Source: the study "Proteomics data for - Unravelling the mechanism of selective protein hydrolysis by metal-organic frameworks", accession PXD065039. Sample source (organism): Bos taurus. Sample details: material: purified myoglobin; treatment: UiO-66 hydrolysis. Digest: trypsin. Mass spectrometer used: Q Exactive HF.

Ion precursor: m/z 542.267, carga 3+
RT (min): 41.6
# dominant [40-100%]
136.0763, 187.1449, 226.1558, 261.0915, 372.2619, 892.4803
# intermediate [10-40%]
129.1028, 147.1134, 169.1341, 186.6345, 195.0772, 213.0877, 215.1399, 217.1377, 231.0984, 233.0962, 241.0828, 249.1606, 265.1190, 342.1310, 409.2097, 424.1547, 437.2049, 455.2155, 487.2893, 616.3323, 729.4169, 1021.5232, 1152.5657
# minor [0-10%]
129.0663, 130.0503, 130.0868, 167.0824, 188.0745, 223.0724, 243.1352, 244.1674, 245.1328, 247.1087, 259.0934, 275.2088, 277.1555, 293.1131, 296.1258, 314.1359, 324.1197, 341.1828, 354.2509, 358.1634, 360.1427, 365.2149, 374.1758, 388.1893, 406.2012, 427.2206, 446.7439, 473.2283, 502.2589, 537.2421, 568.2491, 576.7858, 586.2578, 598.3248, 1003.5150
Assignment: EETLMEYLEN[Deamidated]PKK [99%]
Mods: deamidation on N10
Elemental formula: C71H113N15O26S
Monoisotopic mass: 1623.7702 Da
Share of listed intensity explained: 86%
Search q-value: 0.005
Precursor neutral mass: 1623.779 Da
Residues the ladder does not order: none
Peaks accounted for: 129.1028 [y1-H2O]; 130.0868 [y1-NH3]; 136.0763 [imm. Y]; 147.1134 [y1]; 186.6345 [y3^2+]; 187.1449 [TL-CO internal]; 213.0877 [N[Deamidated]P internal]; 215.1399 [TL internal]; 217.1377 [LM-CO internal]; 226.1558 [PK internal]; 231.0984 [a2]; 233.0962 [ME-CO internal]; 241.0828 [b2-H2O]; 243.1352 [LE internal]; 245.1328 [LM internal]; 249.1606 [YL-CO internal]; 259.0934 [b2]; 261.0915 [ME internal]; 265.1190 [EY-CO internal]; 275.2088 [y2]; 277.1555 [YL internal]; 293.1131 [EY internal]; 341.1828 [N[Deamidated]PK internal]; 342.1310 [b3-H2O]; 354.2509 [y3-H2O]; 358.1634 [LEN[Deamidated] internal]; 360.1427 [b3]; 365.2149 [y6^2+]; 372.2619 [y3]; 374.1758 [LME internal]; 388.1893 [EYL-H2O internal]; 406.2012 [EYL internal]; 424.1547 [MEY internal]; 446.7439 [y7^2+]; 455.2155 [b4-H2O]; 473.2283 [b4]; 487.2893 [y4]; 502.2589 [y8-H2O^2+]; 537.2421 [LMEY internal]; 576.7858 [y9^2+]; 586.2578 [b5-H2O]; 598.3248 [y5-H2O]; 616.3323 [y5]; 729.4169 [y6]; 892.4803 [y7]; 1003.5150 [y8-H2O]; 1021.5232 [y8]; 1152.5657 [y9]